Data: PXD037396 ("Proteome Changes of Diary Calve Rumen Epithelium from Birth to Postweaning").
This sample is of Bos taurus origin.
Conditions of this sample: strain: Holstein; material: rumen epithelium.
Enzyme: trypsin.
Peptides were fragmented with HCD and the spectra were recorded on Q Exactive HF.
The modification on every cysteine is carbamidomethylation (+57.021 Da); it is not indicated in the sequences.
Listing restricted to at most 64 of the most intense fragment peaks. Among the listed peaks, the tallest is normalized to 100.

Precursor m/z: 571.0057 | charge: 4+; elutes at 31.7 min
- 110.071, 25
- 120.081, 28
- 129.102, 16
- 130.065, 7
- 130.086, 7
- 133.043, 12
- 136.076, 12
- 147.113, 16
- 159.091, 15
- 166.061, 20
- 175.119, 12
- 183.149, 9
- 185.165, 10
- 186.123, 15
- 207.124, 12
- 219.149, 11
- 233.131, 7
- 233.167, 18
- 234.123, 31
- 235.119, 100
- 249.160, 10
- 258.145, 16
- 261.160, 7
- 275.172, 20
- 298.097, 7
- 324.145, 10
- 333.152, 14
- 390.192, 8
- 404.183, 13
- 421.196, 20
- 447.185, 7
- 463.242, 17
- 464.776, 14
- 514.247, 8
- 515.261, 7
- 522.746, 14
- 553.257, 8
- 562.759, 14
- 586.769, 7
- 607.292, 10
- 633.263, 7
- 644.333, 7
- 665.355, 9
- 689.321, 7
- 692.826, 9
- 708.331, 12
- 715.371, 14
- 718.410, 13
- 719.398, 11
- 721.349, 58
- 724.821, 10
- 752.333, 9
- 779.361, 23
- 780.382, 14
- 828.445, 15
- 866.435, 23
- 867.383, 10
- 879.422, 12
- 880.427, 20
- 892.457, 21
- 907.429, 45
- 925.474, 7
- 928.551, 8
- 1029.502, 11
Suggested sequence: HFHWGITDDCGSEHLVDGAK
Est. probability: 90%
Elemental formula: C99H141N29O32S
Monoisotopic mass: 2280.0018 Da
Precursor mass error: -3.6 ppm
Matched intensity: 23%
Cleavages seen: 7 of 19
Order not fixed by the main ion series: H1-G5, C10-V16, G18-A19
Fragment matches: immonium F 120.08 | immonium H 110.07 | y3 275.17 | y3-NH3 258.15 | y1 147.11 | y1-H2O 129.10 | immonium W 159.09 | b5 2+ 333.15 | b3-H2O 404.18 | immonium C(cam) 133.04 | b7 879.42 | b5-H2O 2+ 324.15 | y14 2+ 752.33 | y4 390.19 | y1-NH3 130.09 | y11 2+ 586.77